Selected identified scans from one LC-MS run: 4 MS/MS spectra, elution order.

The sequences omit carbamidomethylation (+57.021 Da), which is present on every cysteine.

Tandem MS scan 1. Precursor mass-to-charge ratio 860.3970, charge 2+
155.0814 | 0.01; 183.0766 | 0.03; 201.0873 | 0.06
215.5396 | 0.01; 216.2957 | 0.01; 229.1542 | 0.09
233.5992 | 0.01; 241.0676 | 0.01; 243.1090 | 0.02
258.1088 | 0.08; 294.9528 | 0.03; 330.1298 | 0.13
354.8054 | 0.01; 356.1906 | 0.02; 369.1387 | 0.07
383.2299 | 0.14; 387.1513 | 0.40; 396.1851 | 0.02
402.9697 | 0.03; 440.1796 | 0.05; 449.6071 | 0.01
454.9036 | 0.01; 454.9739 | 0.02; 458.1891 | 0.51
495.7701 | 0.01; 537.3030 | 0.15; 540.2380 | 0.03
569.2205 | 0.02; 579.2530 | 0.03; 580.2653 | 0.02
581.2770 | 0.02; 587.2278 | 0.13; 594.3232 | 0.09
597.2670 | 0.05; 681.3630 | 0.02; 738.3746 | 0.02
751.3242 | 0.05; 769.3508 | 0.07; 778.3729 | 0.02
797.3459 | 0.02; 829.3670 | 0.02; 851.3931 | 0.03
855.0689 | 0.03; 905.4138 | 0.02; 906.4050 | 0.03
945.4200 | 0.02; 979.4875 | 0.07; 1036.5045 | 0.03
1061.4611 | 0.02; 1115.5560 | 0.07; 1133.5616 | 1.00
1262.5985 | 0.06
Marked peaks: 229.1542: y2, 383.2299: y4, 537.3030: y6, 594.3232: y7, 681.3630: y8, 738.3746: y9, 979.4875: y12, 1036.5045: y13, 1133.5616: y14, 1262.5985: y15, 201.0873: b2, 330.1298: b3, 387.1513: b4, 458.1891: b5, 587.2278: b6, 1115.5560: y14-18, 183.0766: b2-18, 369.1387: b4-18, 440.1796: b5-18, 569.2205: b6-18, 851.3931: prec-18^2, 155.0814: PG internal, 258.1088: AEG internal, 396.1851: PGPGS internal
ID: (ac)-SAEGAEPGPGSGSGPGPGPL
P(correct): 99%
Other candidates: none

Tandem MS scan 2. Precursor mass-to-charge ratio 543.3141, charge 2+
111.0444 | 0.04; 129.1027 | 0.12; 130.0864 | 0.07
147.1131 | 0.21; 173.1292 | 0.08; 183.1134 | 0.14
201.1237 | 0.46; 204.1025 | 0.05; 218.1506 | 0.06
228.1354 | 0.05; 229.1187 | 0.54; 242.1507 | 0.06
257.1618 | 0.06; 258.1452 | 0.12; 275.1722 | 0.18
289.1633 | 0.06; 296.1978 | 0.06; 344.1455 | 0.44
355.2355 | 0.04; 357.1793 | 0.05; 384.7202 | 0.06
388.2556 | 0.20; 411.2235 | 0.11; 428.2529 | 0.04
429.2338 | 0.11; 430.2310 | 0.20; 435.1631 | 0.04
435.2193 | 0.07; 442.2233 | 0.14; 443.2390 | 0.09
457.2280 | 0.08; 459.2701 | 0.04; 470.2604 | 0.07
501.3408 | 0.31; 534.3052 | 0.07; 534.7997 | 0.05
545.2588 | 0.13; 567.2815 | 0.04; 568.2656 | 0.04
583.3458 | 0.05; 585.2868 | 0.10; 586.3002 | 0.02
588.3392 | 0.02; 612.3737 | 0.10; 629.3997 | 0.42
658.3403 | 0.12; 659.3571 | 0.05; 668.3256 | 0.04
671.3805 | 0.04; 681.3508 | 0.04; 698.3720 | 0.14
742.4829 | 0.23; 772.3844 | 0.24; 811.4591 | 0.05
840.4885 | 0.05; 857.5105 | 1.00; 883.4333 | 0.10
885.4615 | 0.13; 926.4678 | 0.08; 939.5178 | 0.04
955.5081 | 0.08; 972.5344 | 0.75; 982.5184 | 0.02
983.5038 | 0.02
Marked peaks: 147.1131: y1, 275.1722: y2, 388.2556: y3, 501.3408: y4, 629.3997: y5, 742.4829: y6, 857.5105: y7, 972.5344: y8, 229.1187: b2, 344.1455: b3, 457.2280: b4, 585.2868: b5, 698.3720: b6, 811.4591: b7, 939.5178: b8, 129.1027: y1-18, 130.0864: y1-17, 257.1618: y2-18, 258.1452: y2-17, 612.3737: y5-17, 840.4885: y7-17, 955.5081: y8-17, 567.2815: b5-18, 568.2656: b5-17, 681.3508: b6-17, 201.1237: a2, 429.2338: a4, 534.3052: prec-18^2, 534.7997: prec-17^2, 242.1507: LQ internal, 355.2355: LQL internal, 357.1793: DLQ internal, 470.2604: DLQL internal
ID: LDDLQLIQK
P(correct): 99%
Other candidates: none

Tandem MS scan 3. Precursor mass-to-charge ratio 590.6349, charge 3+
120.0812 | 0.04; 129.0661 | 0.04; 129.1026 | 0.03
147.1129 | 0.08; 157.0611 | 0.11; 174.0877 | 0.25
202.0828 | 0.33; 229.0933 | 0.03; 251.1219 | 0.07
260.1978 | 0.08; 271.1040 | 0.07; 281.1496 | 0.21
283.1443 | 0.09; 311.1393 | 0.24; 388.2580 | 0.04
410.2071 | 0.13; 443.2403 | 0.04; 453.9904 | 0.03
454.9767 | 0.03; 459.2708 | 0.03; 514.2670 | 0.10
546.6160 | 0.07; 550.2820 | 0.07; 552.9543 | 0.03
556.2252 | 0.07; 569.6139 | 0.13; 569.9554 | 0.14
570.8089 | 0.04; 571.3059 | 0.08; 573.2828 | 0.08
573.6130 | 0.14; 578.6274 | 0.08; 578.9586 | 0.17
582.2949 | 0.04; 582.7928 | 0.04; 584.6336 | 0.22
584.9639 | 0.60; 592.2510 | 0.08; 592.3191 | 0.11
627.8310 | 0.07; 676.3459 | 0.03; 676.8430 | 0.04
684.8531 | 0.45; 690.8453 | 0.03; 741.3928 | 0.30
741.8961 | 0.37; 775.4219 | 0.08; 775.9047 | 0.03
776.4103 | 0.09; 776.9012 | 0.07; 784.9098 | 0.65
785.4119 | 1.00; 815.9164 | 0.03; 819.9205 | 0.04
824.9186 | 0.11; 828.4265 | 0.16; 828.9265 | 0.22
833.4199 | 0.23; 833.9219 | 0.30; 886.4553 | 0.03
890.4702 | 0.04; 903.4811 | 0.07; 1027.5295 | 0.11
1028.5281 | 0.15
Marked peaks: 147.1129: y1, 260.1978: y2, 388.2580: y3, 890.4702: y7, 1027.5295: y8, 514.2670: y8^2, 570.8089: y9^2, 627.8310: y10^2, 684.8531: y11^2, 741.3928: y12^2, 784.9098: y13^2, 828.4265: y14^2, 202.0828: b2, 129.1026: y1-18, 676.3459: y11-17^2, 775.9047: y13-18^2, 819.9205: y14-17^2, 271.1040: b3-18, 174.0877: a2, 584.6336: prec-18^3, 584.9639: prec-17^3, 229.0933: NN internal, 676.8430: y11-17^2 iso1, 741.8961: y12^2 iso1, 785.4119: y13^2 iso1, 828.9265: y14^2 iso1
ID: NSSINNIHEMEIQLK
P(correct): 99%
Other candidates: none

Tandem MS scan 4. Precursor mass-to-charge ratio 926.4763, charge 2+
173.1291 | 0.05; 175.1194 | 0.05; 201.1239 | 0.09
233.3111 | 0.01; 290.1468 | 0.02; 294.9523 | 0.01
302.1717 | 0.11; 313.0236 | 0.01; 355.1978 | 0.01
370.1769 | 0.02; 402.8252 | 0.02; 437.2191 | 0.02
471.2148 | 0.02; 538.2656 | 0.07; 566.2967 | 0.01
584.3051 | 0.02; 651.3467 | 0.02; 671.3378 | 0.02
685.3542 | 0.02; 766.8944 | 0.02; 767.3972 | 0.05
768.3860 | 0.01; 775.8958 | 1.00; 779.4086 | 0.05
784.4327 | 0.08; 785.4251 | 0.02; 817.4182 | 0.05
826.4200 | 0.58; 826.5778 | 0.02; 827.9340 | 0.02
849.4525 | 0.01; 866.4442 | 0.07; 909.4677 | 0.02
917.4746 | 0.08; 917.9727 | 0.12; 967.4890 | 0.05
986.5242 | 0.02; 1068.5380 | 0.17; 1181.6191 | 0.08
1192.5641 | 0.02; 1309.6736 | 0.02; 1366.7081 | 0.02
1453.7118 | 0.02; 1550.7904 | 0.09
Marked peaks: 175.1194: y1, 290.1468: y2, 437.2191: y3, 538.2656: y4, 651.3467: y5, 779.4086: y7, 866.4442: y8, 967.4890: y9, 1068.5380: y10, 1181.6191: y11, 1309.6736: y12, 1366.7081: y13, 1550.7904: y15, 775.8958: y15^2, 826.4200: y16^2, 201.1239: b2, 302.1717: b3, 671.3378: b7, 784.4327: b8, 986.5242: b10, 766.8944: y15-18^2, 817.4182: y16-18^2, 767.3972: b8-17, 173.1291: a2, 917.4746: prec-18^2, 917.9727: prec-17^2, 584.3051: PSGQIT internal
ID: TVTPSGQITTSGALTFDR
P(correct): 99%
Other candidates: none

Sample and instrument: Species of origin: Homo sapiens. The technique used to fragment the peptides was HCD.